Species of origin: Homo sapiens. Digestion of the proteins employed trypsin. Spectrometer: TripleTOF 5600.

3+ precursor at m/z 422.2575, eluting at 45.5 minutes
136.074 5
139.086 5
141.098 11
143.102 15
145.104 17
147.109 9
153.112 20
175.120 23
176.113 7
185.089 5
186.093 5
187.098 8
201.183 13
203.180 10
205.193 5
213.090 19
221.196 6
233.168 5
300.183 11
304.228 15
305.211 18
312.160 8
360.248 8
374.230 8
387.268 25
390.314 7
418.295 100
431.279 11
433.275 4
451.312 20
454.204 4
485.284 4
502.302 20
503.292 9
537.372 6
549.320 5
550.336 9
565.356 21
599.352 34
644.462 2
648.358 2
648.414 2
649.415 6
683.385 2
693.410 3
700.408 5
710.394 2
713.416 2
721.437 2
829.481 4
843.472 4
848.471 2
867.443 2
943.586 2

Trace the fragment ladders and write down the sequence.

Charge 3+ and m/z 422.2575 put the neutral mass of the precursor at 1263.751 Da.

y series, read from the C-terminus, beginning at water plus a proton (19.018):
y1 175.120: +156.102 = R
y3 387.268: +212.148 = a gap that could be L/I + V
y4 502.302: +115.034 = D
y5 599.352: +97.050 = P
y6 700.408: +101.056 = T
Interval from the last y ion to the full peptide (MH+): 564.35 = a gap that could be F + L/I, after taking off the terminal +304.21

b series from the N-terminal end, starting value H+ (1.007):
b1 418.295: +417.288 = L/I with the terminal +304.21
b2 565.356: +147.061 = F

So far the sequence reads [iTRAQ8plex]-LFTPD<gap 212.148>R, with masses in place of the unread parts. Mass does not tell L from I, so L stands for either.

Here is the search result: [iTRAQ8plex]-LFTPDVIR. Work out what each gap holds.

212.148 = VI (calculated 212.152)
Whole peptide: calculated 1263.749 Da, measured 1263.751.

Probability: 99%
Matched peaks: 418.295 b1, 599.352 y5, 387.268 y3, 175.120 y1, 565.356 b2, 502.302 y4, 213.090 internal PD, 300.183 y5²⁺, 537.372 a2, 700.408 y6, 648.414 b3-H2O, 683.385 y6-NH3